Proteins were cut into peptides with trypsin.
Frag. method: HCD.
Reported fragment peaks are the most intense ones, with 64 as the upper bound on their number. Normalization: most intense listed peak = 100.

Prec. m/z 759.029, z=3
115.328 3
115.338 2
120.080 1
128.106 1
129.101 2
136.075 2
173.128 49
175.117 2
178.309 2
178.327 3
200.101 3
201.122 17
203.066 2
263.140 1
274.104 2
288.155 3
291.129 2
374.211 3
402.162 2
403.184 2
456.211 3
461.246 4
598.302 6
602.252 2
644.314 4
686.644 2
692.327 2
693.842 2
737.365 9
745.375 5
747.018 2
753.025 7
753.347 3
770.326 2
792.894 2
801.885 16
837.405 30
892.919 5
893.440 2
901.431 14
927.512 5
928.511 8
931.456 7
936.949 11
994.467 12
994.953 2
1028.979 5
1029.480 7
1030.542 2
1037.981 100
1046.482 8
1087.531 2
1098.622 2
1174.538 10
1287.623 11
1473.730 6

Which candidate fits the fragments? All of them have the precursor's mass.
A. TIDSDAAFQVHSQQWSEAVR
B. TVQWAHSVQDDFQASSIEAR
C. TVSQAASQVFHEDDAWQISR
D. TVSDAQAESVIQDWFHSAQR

TVSDAQAESVIQDWFHSAQR, option D. For the b and y ions, the match counts are 2 for A, 4 for B, 6 for C and 23 for D.

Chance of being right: 0.99
Interpreted peaks: 120.08 immonium F, 173.13 a2, 175.12 y1, 200.10 internal AQ, 201.12 b2, 203.07 internal SD, 274.10 internal SDA, 288.16 b3, 374.21 y3, 402.16 internal SDAQ, 403.18 b4, 456.21 b5-H2O, 461.25 y4, 598.30 y5, 644.31 y10^2, 692.33 y18^3, 693.84 y11^2, 737.37 y12^2, 745.38 y6, 753.03 p-H2O^3, 753.35 p-NH3^3, 792.89 y13-H2O^2, 801.89 y13^2, 837.41 y14^2, 892.92 y15-NH3^2, 901.43 y15^2, 931.46 y7, 936.95 y16^2, 994.47 y17^2, 1028.98 y18-H2O^2, 1029.48 y18-NH3^2, 1037.98 y18^2, 1046.48 y8, 1087.53 y19^2, 1174.54 y9, 1287.62 y10, 1473.73 y12